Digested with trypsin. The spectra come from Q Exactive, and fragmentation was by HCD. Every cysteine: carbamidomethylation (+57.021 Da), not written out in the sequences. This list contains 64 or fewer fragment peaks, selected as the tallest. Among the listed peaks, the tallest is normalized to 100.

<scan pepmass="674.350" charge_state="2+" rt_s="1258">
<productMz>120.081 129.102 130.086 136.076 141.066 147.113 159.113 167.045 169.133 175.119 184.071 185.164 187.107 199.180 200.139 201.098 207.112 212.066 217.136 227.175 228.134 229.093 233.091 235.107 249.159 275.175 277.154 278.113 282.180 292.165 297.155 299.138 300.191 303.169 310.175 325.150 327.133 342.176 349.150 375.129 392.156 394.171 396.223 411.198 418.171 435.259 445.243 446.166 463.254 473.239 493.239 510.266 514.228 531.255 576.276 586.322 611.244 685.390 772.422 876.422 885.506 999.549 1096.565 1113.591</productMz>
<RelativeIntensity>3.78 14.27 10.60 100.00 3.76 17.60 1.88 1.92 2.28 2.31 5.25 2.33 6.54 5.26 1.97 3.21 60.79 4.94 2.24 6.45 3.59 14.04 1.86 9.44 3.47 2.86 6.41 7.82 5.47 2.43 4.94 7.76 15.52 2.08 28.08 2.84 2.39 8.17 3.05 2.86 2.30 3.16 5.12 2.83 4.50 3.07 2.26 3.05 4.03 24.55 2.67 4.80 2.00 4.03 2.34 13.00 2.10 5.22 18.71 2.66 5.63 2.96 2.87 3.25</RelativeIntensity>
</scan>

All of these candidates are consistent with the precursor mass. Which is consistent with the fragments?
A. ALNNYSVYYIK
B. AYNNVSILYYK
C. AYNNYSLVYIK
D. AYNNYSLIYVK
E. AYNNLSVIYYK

E

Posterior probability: 99%
Peak labels:
129.102: y1-H2O
130.086: y1-NH3
136.076: immonium Y
147.113: y1
159.113: int. SV-CO
187.107: int. SV
200.139: int. NL-CO
201.098: int. NN-CO
207.112: a2
228.134: int. NL
229.093: int. NN
235.107: b2
249.159: int. IY-CO
277.154: int. IY
278.113: int. YN
282.180: int. LSV-H2O
292.165: y2-H2O
299.138: int. YY-CO
300.191: int. LSV
310.175: y2
327.133: int. YY
342.176: int. NNL
349.150: b3
392.156: int. YNN
446.166: b4-NH3
463.254: int. SVIY
473.239: y3
576.276: b5
586.322: y4
685.390: y5
772.422: y6
885.506: y7
999.549: y8
1096.565: y9-NH3
1113.591: y9